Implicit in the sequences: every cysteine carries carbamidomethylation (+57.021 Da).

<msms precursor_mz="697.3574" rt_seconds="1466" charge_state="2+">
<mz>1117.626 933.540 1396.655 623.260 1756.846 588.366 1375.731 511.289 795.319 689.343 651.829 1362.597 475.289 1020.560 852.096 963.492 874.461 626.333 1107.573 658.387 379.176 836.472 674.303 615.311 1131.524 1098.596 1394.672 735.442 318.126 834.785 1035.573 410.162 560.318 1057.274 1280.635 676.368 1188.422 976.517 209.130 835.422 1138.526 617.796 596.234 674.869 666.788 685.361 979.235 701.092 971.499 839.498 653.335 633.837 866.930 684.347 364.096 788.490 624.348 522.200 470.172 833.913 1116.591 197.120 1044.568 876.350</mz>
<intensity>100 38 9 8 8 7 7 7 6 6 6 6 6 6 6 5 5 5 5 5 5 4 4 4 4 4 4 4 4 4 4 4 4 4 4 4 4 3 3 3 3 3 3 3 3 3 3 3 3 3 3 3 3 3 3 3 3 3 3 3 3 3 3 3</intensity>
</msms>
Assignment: EM[+15.9949]PSPTFLTQVK - 0.98
Modifications: oxidation on M2 | Elemental formula: C62H100N14O20S | Monoisotopic mass: 1392.6959 Da | Bonds covered: 7 of 11 | Taxon: Homo sapiens | Termini: one end was not made by the enzyme | Stretches of unproven order: E1-M2, T9-K12
Interpreted peaks:
ion	m/z
y10	1117.626
y8	933.540
y5	588.366
y4	475.289
y9	1020.560
y7	836.472
b10-NH3	1131.524
y6	735.442

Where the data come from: Sample from Homo sapiens. The study asks which factors drive structural valve deterioration of bioprosthetic heart valves fixed with ethylene glycol diglycidyl ether (EGDE) instead of glutaraldehyde. Proteomes of EGDE-treated bioprosthetic valves explanted because of structural valve deterioration were compared with native aortic valves excised for calcific aortic valve disease. The digestion used trypsin. The peptides were measured on maXis.